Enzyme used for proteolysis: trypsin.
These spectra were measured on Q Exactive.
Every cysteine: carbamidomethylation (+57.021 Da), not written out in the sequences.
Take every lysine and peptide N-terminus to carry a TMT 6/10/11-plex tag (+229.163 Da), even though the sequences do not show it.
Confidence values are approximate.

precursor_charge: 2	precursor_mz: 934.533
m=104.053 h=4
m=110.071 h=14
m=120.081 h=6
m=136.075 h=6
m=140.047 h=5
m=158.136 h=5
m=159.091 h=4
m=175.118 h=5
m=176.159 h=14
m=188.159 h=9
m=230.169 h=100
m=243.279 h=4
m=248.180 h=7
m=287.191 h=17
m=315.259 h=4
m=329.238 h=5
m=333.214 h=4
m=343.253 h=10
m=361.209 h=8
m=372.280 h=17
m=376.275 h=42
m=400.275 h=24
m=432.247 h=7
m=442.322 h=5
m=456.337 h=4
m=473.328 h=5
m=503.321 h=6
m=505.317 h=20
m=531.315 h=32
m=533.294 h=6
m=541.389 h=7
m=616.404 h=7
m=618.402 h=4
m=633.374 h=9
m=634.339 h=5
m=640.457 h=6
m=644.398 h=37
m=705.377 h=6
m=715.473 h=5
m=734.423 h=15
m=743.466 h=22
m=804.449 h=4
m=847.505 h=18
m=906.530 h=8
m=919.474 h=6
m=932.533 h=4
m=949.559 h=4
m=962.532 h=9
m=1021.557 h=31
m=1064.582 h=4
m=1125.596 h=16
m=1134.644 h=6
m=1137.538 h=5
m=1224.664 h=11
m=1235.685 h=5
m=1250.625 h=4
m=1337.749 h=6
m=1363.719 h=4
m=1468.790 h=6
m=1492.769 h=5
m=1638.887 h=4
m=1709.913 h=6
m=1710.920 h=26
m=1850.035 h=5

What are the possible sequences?
GIMLVYDITQEK [confident]

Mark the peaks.
376.275: y1, 505.317: y2, 633.374: y3, 734.423: y4, 847.505: y5, 962.532: y6, 1125.596: y7, 1224.664: y8, 1337.749: y9, 1468.790: y10, 287.191: b1, 400.275: b2, 531.315: b3, 644.398: b4, 743.466: b5, 906.530: b6, 1021.557: b7, 1134.644: b8, 1235.685: b9, 372.280: a2, 503.321: a3, 616.404: a4, 715.473: a5, 104.053: immonium M, 136.075: immonium Y, 230.169: tag ion

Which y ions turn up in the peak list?
y1, y2, y3, y4, y5, y6, y7, y8, y9 and y10.

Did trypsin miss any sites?
Count: 0.

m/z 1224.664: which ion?
m/z 1224.664 is assigned as y8, that is, the last 8 residues (VYDITQEK), charge 1+.

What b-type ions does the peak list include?
b1, b2, b3, b4, b5, b6, b7, b8 and b9.